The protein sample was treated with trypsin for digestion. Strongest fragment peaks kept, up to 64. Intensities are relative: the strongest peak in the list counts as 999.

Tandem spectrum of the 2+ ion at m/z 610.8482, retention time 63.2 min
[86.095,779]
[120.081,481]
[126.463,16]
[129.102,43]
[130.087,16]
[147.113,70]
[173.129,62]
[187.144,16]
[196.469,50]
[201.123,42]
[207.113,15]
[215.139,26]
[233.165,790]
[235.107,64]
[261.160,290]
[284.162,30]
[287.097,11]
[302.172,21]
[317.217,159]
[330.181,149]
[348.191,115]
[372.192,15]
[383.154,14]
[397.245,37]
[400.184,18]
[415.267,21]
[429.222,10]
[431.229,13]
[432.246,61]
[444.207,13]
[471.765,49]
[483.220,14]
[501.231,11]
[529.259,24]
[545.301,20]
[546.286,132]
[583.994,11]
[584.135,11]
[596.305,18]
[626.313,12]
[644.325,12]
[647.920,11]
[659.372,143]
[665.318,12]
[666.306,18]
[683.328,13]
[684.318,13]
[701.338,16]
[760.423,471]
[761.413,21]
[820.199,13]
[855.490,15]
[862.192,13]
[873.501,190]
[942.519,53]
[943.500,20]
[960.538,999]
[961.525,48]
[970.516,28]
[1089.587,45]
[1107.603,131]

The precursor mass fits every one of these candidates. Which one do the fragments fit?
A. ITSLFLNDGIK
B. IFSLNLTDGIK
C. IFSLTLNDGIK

Selected: C, IFSLTLNDGIK.

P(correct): 0.99
Fragment ions: immonium L/I (86.10); immonium F (120.08); y1-H2O (129.10); y1-NH3 (130.09); y1 (147.11); internal SL-CO (173.13); internal LT-CO (187.14); internal SL (201.12); internal FS-CO (207.11); internal LT (215.14); a2 (233.17); internal FS (235.11); b2 (261.16); internal SLT-H2O (284.16); internal NDG (287.10); internal SLT (302.17); y3 (317.22); b3-H2O (330.18); b3 (348.19); internal LNDG (400.18); y4 (432.25); internal TLND (444.21); y9-H2O++ (471.77); y5-NH3 (529.26); y10-H2O++ (545.30); y5 (546.29); y6 (659.37); y7 (760.42); y8-H2O (855.49); y8 (873.50); y9-H2O (942.52); y9 (960.54); y10-H2O (1089.59); y10 (1107.60)